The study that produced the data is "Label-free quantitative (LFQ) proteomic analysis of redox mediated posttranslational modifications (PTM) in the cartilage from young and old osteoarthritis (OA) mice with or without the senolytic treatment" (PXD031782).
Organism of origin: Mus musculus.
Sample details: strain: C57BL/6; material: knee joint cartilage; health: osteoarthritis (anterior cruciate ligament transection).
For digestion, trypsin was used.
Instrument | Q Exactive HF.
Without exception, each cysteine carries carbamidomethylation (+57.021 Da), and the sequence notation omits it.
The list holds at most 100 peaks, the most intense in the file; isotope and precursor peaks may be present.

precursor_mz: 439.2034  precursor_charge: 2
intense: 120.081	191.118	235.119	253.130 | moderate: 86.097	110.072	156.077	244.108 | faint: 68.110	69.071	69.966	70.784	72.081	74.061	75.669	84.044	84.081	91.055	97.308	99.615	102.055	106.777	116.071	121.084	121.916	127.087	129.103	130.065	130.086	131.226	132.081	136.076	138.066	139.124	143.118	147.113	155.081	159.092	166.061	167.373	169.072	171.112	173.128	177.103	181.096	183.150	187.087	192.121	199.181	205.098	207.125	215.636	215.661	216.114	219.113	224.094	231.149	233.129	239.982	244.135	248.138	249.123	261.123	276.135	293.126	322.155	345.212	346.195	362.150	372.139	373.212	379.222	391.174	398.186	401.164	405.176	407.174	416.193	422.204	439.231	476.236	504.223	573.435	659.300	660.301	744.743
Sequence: AFGWYPH
Certainty: fairly high, 90%
Alternatives: -
Molecular formula: C45H52N10O9
Explained intensity: 84%
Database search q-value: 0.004
Protein: Lactadherin (Mfge8, P21956)
Organism: Mus musculus
Termini: one end was not made by the enzyme
Order not shown by the fragments: A1-F2
Interpreted peaks: y1 (156.08), y2 (253.13), y3 (416.19), y5 (659.30), b2 (219.11), b3 (276.14), y1-H2O (138.07), y2-H2O (235.12), y3-H2O (398.19), a2 (191.12), a3 (248.14), int(FG-CO) (177.10), int(FG) (205.10), int(GW-CO) (216.11), int(YP-CO) (233.13), int(GW) (244.11), int(YP) (261.12), int(FGW) (391.17), int(GWY) (407.17), int(GWYP) (504.22), imm. H (110.07), imm. F (120.08), imm. Y (136.08), imm. W (159.09), imm. F 13C (121.08), a2 13C (192.12), y5 13C (660.30)